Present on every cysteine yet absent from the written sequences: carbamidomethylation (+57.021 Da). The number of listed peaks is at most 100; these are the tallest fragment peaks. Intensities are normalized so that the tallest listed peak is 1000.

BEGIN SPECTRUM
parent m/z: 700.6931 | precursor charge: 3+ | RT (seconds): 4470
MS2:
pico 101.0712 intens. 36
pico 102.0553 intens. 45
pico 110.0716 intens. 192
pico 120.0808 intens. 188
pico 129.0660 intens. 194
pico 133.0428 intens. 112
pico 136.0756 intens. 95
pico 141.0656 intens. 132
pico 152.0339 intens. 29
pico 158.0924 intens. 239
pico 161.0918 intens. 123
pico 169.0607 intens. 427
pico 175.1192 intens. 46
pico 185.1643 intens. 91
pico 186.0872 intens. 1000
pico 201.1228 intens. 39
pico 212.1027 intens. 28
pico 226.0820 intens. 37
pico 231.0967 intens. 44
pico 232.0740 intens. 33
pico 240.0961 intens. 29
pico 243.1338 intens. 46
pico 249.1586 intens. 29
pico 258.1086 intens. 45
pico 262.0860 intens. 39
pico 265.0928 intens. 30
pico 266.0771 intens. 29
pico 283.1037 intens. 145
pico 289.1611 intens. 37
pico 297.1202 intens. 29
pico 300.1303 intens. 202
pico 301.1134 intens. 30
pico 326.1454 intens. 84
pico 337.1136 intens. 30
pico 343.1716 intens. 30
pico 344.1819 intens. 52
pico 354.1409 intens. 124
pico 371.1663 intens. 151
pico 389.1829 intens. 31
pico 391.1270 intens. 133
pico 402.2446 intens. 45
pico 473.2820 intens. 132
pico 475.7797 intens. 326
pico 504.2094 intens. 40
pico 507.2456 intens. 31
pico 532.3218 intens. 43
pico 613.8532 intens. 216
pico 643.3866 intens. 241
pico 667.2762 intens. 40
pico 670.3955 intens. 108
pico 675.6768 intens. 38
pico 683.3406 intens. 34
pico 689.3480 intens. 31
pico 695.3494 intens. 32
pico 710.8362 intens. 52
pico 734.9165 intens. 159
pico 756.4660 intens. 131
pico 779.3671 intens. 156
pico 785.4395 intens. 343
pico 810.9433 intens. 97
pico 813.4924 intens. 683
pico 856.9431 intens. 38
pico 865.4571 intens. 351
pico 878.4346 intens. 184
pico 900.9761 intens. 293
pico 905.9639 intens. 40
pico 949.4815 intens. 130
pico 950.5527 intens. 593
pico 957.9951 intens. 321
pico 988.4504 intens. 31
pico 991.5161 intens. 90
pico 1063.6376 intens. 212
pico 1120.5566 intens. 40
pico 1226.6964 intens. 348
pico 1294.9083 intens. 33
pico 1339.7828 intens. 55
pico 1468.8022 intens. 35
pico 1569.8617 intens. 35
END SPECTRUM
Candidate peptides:
1) GQNACTEIYIHGLGLAINR (99%)
Modifications: only the fixed ones
Formula: C90H146N28O28S
Monoisotopic mass: 2099.0582 Da
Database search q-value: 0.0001
Protein match: Ribonuclease P protein subunit p20 (Pop7, Q9DCH2)
Protein's organism: Mus musculus
Residues the ladder does not order: G1-Q2, G14-L15
Marked peaks:
- Q immonium, 101.0712
- E immonium, 102.0553
- H immonium, 110.0716
- C(cam) immonium, 133.0428
- Y immonium, 136.0756
- a2, 158.0924
- b2-NH3, 169.0607
- y1, 175.1192
- b2, 186.0872
- internal TE, 231.0967
- internal AC, 232.0740
- internal EI, 243.1338
- internal CT, 262.0860
- b3-NH3, 283.1037
- y2, 289.1611
- b3, 300.1303
- a4, 343.1716
- internal TEI, 344.1819
- b4-NH3, 354.1409
- b4, 371.1663
- internal CTE, 391.1270
- y3, 402.2446
- y4, 473.2820
- y9 2+, 475.7797
- internal CTEI, 504.2094
- internal TEIY, 507.2456
- y10 2+, 532.3218
- y11 2+, 613.8532
- y6, 643.3866
- y12 2+, 670.3955
- y13 2+, 734.9165
- y7, 756.4660
- y14 2+, 785.4395
- y8, 813.4924
- y15-NH3 2+, 856.9431
- y15 2+, 865.4571
- y16 2+, 900.9761
- y17-NH3 2+, 949.4815
- y9, 950.5527
- y17 2+, 957.9951
- y10, 1063.6376
- y11, 1226.6964
- y12, 1339.7828
- y14, 1569.8617

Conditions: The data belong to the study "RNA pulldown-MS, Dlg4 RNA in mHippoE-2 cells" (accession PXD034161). Material from Mus musculus was analysed. Digestion was done with trypsin. The instrument used was Q Exactive HF.